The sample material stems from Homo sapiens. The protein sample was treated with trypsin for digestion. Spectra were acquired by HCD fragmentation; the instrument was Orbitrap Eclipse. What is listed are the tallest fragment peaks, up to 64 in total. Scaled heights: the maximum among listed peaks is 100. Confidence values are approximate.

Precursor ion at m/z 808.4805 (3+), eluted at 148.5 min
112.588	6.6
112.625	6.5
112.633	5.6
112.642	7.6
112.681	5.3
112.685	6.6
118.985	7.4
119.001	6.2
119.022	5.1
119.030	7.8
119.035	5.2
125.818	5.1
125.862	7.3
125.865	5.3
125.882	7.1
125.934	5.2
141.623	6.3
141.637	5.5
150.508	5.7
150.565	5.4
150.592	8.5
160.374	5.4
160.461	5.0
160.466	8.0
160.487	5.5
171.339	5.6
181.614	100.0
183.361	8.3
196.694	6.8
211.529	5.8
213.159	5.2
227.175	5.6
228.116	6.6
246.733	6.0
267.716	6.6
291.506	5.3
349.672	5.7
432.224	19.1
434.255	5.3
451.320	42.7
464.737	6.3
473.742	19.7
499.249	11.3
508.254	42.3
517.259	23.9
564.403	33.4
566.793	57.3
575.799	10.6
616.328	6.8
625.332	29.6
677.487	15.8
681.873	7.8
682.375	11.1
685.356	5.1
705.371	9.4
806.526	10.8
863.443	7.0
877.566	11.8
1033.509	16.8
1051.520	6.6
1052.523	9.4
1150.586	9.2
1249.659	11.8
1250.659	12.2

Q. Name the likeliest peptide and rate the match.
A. [+304.2071]-EVGDGTTSVVIIAAELLK[+304.2071]
P(correct): 0.99

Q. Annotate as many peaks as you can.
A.
434.255 → b1+
451.320 → y1+
564.403 → y2+
677.487 → y3+
705.371 → b4+
806.526 → y4+
863.443 → b6+
877.566 → y5+
1033.509 → b8-H2O+
1051.520 → b8+
1150.586 → b9+
1249.659 → b10+
1250.659 → b10+ isotope

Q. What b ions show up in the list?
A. b1, b4, b6, b8, b9 and b10.

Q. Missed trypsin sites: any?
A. None.

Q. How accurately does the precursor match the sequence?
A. Error in ppm: +0.7 (calculated m/z 808.4799).